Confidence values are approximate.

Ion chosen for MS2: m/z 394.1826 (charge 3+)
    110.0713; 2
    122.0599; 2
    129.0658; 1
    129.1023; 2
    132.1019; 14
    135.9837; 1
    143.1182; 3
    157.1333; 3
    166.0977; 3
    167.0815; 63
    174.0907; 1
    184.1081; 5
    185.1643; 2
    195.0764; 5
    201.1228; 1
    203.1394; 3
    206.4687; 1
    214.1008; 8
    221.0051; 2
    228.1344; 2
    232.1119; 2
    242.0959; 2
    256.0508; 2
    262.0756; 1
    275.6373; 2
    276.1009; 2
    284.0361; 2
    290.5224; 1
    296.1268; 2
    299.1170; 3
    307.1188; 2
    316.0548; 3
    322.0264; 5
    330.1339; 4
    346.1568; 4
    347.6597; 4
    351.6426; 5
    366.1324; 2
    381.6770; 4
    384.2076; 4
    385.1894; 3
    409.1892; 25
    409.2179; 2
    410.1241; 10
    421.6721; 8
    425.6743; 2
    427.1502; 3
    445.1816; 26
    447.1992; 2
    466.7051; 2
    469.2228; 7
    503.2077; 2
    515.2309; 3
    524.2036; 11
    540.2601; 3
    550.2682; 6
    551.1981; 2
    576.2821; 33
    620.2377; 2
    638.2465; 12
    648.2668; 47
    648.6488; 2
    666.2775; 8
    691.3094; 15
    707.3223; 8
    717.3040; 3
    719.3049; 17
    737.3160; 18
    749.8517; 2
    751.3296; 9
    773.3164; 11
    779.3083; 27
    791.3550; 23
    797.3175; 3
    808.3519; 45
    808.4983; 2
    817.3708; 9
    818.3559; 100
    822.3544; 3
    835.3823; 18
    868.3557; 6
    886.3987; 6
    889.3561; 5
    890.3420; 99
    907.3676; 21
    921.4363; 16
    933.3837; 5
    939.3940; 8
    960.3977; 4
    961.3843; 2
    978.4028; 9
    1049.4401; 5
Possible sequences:
* QMGIGAVPDAAL with a calcium ion in place of two protons (+37.947 Da); the site is not settled | 90%
Protein: Acetyl-CoA hydrolase (acer-1, Q18599)
Location: 247-258
Precursor neutral mass: 1179.526 Da
Fragment assignments: 890.3420 [b9-NH3]; 907.3676 [b9]; 921.4363 [y10]; 132.1019 [y1]; 524.2036 [y5]; 751.3296 [y8]; 978.4028 [b10]; 469.2228 [b5-H2O]; 1049.4401 [b11]; 889.3561 [b9-H2O]; 960.3977 [b10-H2O]; 203.1394 [y2]; 427.1502 [y4]; 540.2601 [b6-H2O]; 299.1170 [b3-H2O]; 232.1119 [a2]; 242.0959 [b2-H2O]; 961.3843 [b10-NH3]; 228.1344 [GIG internal]

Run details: Material from Caenorhabditis elegans was analysed. Experimental condition: strain: syp-4::ha(ie29); gfp::cosa-1(meIs8); genotype: HA-tagged SYP-4, GFP-tagged COSA-1; material: meiotic nuclei from germline; time: young adult (48 hours after L1); medium: peptone-enriched nematode growth medium with E. coli OP50; treatment: bait: anti-HA antibody (SYP-4::HA); extract: anti-HA immunoprecipitation, in-gel digestion. The peptides result from digestion with chymotrypsin.